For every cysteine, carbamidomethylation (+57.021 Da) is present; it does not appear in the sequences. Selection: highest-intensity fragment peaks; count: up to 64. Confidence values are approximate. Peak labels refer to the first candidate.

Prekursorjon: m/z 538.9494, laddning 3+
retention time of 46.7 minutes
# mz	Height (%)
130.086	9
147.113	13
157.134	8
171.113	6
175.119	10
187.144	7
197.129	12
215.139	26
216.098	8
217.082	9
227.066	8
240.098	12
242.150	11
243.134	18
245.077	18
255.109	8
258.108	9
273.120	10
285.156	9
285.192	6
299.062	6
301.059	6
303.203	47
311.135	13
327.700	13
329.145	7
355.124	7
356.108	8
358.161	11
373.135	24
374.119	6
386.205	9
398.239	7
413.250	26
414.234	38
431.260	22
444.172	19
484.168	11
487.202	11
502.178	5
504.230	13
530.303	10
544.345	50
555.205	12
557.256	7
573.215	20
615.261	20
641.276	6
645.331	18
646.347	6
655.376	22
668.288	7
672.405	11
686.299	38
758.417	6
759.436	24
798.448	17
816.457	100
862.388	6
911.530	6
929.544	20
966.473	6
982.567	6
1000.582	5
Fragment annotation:
- 816.457: y7
- 544.345: y4
- 303.203: y2
- 686.299: b6
- 414.234: y3-NH3
- 215.139: a2
- 413.250: y3-H2O
- 373.135: DEQ internal
- 759.436: y6
- 431.260: y3
- 655.376: y5-NH3
- 615.261: b5
- 929.544: y8
- 444.172: DEQA internal
- 243.134: b2
- 245.077: ED internal
- 798.448: y7-H2O
- 147.113: y1
- 311.135: EQA-H2O internal
- 240.098: EQ-H2O internal
- 672.405: y5
- 487.202: b4
- 358.161: b3
- 242.150: QL internal
- 273.120: GSQ internal
- 130.086: y1-NH3
- 258.108: EQ internal
- 217.082: ED-CO internal
- 285.156: QK[+27.9949] internal
- 386.205: LGSQ internal
- 356.108: EDE-H2O internal
- 216.098: SQ internal
- 255.109: GSQ-H2O internal
- 227.066: ED-H2O internal
- 398.239: LQK[+27.9949] internal
- 668.288: b6-H2O
- 355.124: DEQ-H2O internal
- 329.145: EQA internal
- 285.192: y2-H2O
- 911.530: y8-H2O
- 982.567: y9-H2O
- 374.119: EDE internal
- 171.113: LG internal
- 502.178: EDEQ internal
- 1000.582: y9
Possible peptides:
  IEDEQALGSQLQK[+27.9949]K (0.90)
Elemental formula: C68H115N19O26
Calculated monoisotopic mass: 1613.8261 Da
Intensity explained: 81%
Bonds covered: 12 of 13
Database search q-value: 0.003
Source protein: Myosin-7 (Myh7, Q91Z83)
Location: 1094-1107
Protein's organism: Mus musculus
Order not shown by the fragments: I1-E2

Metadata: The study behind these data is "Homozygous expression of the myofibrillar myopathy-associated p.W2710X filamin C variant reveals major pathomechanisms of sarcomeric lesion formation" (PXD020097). Organism of origin: Mus musculus. The sample: material: soleus muscle fiber sarcoplasm, laser-microdissected; extract: tryptic digest. enzyme=trypsin. MS used: Q Exactive.